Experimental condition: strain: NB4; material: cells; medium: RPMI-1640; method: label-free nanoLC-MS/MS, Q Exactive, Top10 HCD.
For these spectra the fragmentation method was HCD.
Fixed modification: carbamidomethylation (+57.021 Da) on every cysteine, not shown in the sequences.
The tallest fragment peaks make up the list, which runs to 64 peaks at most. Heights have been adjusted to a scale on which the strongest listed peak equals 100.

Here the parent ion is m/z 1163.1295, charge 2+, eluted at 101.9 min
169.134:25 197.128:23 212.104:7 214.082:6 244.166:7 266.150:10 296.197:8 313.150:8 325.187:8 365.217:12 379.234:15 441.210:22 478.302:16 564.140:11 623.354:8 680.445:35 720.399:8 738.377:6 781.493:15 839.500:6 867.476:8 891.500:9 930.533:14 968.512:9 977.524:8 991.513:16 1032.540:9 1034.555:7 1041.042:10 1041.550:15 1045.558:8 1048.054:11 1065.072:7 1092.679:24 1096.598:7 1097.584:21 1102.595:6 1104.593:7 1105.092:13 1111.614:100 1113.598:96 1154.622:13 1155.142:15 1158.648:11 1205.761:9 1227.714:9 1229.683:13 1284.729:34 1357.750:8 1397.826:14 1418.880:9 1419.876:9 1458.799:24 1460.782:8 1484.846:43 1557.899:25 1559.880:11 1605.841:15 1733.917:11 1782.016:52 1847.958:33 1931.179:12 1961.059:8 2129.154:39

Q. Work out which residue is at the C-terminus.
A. Leucine or isoleucine, written L/I.

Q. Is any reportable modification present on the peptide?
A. The answer is no.

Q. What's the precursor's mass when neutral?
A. The neutral mass is 2324.244 Da, from (m/z − 1.00728) × 2.

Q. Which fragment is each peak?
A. 930.533 y8 | 1045.558 y9 +D | 1158.648 y10 +L | 1229.683 y11 +A | 1357.750 y12 +Q | 1458.799 y13 +T | 1605.841 y14 +F | 1733.917 y15 +Q | 1847.958 y16 +N | 1961.059 y17 +I | 2129.154 y19 +PA | 1065.072 y19^2+ | 1113.598 y20^2+ +P | 197.128 b2 +VP | 365.217 b4 +PA | 478.302 b5 +I | 720.399 b7 +NQ | 867.476 b8 +F | 968.512 b9 +T | 1096.598 b10 +Q | 1041.042 b19^2+ | 1097.584 b20^2+ +L | 1104.593 y20-H2O^2+ | 1105.092 y20-NH3^2+ | 1032.540 b19-NH3^2+ | 169.134 a2 | 1154.622 precursor-NH3^2+ | 266.150 internal-PPA | 379.234 internal-PPAI | 1041.550 b19^2+ iso1

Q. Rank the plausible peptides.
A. VPPAINQFTQALDRQTATQLL
Assignment confidence: 99%
Competing matches: none

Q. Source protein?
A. Large ribosomal subunit protein eL8 (RPL7A, P62424), residues 76 to 96.